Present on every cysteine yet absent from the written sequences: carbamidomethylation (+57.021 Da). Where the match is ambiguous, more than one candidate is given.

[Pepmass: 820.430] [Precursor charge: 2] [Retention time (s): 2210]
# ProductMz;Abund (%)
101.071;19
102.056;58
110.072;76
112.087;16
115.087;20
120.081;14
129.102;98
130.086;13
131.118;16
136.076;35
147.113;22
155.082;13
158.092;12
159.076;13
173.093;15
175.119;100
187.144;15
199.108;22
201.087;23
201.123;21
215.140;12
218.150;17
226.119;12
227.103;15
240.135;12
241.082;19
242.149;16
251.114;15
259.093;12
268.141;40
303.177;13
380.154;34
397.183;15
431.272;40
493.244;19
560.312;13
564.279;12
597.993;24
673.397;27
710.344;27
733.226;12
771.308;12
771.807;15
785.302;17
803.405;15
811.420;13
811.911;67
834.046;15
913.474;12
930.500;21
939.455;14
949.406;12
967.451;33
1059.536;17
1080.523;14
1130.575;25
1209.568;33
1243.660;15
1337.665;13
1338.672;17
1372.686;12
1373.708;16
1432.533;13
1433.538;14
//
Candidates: {"(-17.03)-QRELAEQELEKQR": "highly likely, 90%"}
Mods: cyclisation to pyroglutamate on the N-terminus; Chemical formula: C68H114N22O25; Explained intensity: 55%; Bond coverage: 10 of 12; Source protein: Plectin (PLEC, Q15149); Order taken from the database: Q1-R2, Q7-E8
Ion assignments: imm(Q) at 101.07, imm(E) at 102.06, imm(R-NH3) at 112.09, y1-NH3 at 158.09, internal AE-CO at 173.09, y1 at 175.12, internal AE at 201.09, b2-NH3 at 251.11, b2 at 268.14, y2 at 303.18, b3-NH3 at 380.15, b3 at 397.18, y3 at 431.27, b4-NH3 at 493.24, y4 at 560.31, b5-NH3 at 564.28, y5 at 673.40, b6 at 710.34, prec-H2O++ at 811.42, prec-NH3++ at 811.91, y7-NH3 at 913.47, y7 at 930.50, a8 at 939.46, b8 at 967.45, y8 at 1059.54, b9 at 1080.52, y9 at 1130.58, b10 at 1209.57, y10 at 1243.66, b11 at 1337.67, b11 13C at 1338.67, y11 at 1372.69

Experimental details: Sample organism: Homo sapiens. Protease: trypsin. Ions fragmented via HCD.